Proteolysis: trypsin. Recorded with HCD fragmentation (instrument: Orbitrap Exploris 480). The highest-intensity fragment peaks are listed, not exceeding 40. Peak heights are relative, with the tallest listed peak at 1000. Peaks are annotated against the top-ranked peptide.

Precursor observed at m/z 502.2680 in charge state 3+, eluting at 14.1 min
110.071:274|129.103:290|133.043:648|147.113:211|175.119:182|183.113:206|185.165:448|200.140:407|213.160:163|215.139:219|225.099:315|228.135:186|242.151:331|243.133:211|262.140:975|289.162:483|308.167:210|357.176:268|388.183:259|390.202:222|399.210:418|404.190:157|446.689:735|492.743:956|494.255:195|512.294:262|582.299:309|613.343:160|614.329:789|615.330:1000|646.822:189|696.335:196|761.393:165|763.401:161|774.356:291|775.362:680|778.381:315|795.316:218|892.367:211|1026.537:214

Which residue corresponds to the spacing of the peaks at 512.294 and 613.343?
The gap equals 101.049 and corresponds to threonine (T), which has a residue mass of 101.048.

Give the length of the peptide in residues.
Residue count: 13.

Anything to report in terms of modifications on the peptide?
No reportable modification.

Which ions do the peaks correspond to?
110.071 [immonium H]; 175.119 [y1+]; 185.165 [a2+]; 213.160 [b2+]; 399.210 [y3+]; 512.294 [y4+]; 582.299 [y10++]; 613.343 [y5+]; 646.822 [y11++]; 1026.537 [y9+]

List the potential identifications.
- LVEHGLNETIHSR - very high